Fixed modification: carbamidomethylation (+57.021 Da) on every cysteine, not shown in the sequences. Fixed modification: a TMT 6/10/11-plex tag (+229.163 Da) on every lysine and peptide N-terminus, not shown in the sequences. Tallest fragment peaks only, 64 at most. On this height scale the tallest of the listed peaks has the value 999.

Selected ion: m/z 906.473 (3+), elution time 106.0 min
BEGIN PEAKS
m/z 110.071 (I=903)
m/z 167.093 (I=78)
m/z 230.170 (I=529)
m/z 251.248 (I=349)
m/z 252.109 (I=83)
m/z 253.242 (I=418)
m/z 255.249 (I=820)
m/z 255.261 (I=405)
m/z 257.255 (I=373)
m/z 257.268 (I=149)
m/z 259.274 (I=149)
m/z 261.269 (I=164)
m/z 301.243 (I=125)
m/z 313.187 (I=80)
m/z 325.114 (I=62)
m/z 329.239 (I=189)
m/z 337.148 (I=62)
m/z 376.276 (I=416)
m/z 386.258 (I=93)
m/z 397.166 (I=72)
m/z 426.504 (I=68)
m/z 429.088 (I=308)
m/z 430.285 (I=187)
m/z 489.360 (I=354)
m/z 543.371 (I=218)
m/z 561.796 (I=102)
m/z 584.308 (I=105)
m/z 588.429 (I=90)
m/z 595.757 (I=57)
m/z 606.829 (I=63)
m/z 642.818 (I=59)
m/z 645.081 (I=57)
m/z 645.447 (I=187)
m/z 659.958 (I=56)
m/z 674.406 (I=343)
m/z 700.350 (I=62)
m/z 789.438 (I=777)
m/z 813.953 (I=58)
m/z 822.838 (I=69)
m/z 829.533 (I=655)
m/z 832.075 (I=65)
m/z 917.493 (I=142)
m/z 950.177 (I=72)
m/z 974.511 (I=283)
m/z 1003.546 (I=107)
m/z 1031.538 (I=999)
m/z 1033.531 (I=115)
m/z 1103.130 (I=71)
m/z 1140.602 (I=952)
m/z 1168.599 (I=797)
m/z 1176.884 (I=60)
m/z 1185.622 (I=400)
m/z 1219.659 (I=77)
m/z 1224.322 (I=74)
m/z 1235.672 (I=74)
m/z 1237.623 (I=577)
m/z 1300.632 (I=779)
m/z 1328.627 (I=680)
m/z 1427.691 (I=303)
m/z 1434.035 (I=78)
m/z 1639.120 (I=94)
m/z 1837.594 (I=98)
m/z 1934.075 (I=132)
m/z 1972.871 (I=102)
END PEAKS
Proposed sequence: VTLMDQGGHCVASSSEPSGVLK
Certainty: high
Elemental formula: C109[13C]8H195N29[15N]2O38S2
Share of listed intensity explained: 62%
Cleavages seen: 17 of 21
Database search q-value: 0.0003
Protein's organism: Cyprinodon variegatus
Fragment assignments:
- y1, 376.28
- y2, 489.36
- y3, 588.43
- y4, 645.45
- y6, 829.53
- y10, 1219.66
- b1, 329.24
- b2, 430.29
- b3, 543.37
- b4, 674.41
- b5, 789.44
- b6, 917.49
- b7, 974.51
- b8, 1031.54
- b9, 1168.60
- b10, 1328.63
- b11, 1427.69
- a1, 301.24
- a8, 1003.55
- a9, 1140.60
- a10, 1300.63
- GGH internal, 252.11
- HCV internal, 397.17
- imm. H, 110.07
- cleaved tag, 230.17

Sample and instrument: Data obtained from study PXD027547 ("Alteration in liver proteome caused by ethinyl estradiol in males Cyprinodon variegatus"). Derived from Cyprinodon variegatus. Sample conditions: run type: fraction series; material: liver; sex: male; TMT mix: 5 ethinyl estradiol 100 ng/L pools and 5 solvent control (DMSO) pools; time: 7 days exposure. Proteolysis: trypsin. Which instrument? LTQ Orbitrap Elite.